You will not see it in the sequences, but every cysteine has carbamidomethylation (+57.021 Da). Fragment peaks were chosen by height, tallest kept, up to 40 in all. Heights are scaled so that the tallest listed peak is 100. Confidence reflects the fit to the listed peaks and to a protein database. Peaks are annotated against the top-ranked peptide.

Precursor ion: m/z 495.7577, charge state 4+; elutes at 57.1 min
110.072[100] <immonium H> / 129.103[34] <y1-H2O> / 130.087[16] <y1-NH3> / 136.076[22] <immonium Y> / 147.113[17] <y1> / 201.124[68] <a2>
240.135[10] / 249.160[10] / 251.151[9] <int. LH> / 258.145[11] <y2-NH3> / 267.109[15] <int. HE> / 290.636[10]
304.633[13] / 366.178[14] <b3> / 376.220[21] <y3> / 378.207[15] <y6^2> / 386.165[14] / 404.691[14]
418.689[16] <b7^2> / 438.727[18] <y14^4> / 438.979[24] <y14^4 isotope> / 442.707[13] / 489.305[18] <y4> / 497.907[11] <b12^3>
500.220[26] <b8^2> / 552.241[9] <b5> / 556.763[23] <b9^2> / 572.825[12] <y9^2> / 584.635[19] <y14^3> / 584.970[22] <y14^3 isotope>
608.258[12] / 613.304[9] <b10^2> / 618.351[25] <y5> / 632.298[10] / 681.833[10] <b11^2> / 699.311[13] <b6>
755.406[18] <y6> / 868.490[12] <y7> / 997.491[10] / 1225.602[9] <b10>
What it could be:
  DLHEGFHYIIHELTQK 99%
Modifications: none | Chemical formula: C91H134N24O26 | Precursor mass error: +5.8 ppm | Organism: Homo sapiens | Measured neutral mass: 1979.002 Da | Stretches of unproven order: D1-L2, E4-G5, T14-Q15

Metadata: Organism of origin: Homo sapiens. Enzyme used for proteolysis: trypsin. Fragmentation method: HCD.